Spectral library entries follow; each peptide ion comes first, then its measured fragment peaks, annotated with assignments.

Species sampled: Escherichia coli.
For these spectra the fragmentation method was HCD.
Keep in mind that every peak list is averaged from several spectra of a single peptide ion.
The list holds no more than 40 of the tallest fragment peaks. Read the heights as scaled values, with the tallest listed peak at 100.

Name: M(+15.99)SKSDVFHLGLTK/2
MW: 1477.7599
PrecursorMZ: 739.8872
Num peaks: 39
110.072 4 H immonium
120.081 8 F immonium
125.803 2
129.102 44 y1-H2O
130.086 3 y1-NH3
136.076 1
147.113 6 y1
183.149 3
198.124 5
211.144 1
217.136 2
235.119 2
244.128 1
248.161 5 y2
303.166 2 SKS internal
418.193 4 SKSD internal
418.266 5 y4
503.177 2
517.262 2
531.353 4 y5
543.304 2
558.295 4
558.804 9 y10++
593.319 1
657.365 10 y12-H2O++
658.357 2
664.339 2
666.370 100 y12++
668.410 7 y6
699.347 2
801.388 2
815.479 10 y7
869.446 1
914.538 3 y8
915.552 2 y8 M+1
1029.571 5 y9
1084.574 4
1098.586 3 y10-H2O
1116.606 23 y10
Probability correct: 99%